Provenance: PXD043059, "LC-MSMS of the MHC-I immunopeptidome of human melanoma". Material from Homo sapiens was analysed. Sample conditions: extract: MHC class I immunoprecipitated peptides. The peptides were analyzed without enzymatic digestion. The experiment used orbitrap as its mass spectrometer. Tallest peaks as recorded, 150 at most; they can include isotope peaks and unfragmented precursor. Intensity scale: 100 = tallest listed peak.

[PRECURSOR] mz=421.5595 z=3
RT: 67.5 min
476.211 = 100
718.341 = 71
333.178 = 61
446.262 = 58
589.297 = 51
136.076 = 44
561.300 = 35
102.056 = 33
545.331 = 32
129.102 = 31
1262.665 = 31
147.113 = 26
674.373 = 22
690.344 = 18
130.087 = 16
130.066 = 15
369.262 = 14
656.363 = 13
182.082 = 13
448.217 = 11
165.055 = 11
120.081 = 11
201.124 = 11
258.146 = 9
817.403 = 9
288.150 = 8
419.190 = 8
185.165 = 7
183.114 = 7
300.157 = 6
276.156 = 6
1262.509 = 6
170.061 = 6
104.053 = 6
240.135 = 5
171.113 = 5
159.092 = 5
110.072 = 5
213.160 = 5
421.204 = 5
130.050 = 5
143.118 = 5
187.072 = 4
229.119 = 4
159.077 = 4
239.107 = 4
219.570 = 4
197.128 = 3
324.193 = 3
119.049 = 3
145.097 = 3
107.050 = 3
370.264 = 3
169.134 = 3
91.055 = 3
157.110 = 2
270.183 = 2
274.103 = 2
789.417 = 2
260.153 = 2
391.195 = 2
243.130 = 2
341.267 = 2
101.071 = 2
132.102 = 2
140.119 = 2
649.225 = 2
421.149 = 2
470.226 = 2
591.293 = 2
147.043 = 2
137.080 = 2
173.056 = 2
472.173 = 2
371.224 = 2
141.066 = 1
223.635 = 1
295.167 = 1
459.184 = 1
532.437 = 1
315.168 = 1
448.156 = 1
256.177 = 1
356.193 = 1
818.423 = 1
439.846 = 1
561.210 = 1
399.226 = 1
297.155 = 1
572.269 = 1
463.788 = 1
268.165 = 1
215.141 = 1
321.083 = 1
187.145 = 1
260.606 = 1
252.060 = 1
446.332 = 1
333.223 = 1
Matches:
1. RMMGLEVLGEK (almost certain)
Modified residues: none
Error: +3.5 ppm
Matched intensity: 76%
Cleavages seen: 9 of 10
Peak annotations: 102.056 = Imm-E, 104.053 = Imm-M, 129.102 = y1-H2O, 130.087 = y1-NH3, 143.118 = GL-CO internal, 147.113 = y1, 159.077 = GE-CO internal, 171.113 = GL internal, 185.165 = VL-CO internal, 187.072 = GE internal, 201.124 = EV-CO internal, 213.160 = VL internal, 223.635 = y4++, 229.119 = EV internal, 258.146 = y2-H2O, 260.153 = a2, 270.183 = VLG internal, 276.156 = y2, 288.150 = b2, 300.157 = GLE internal, 315.168 = y3-H2O, 333.178 = y3, 391.195 = a3, 399.226 = GLEV internal, 419.190 = b3, 446.262 = y4, 448.217 = a4, 459.184 = b4-NH3, 476.211 = b4, 545.331 = y5, 561.300 = a5, 572.269 = b5-NH3, 589.297 = b5, 656.363 = y6-H2O, 674.373 = y6, 690.344 = a6, 718.341 = b6, 789.417 = a7, 817.403 = b7, 1262.665 = p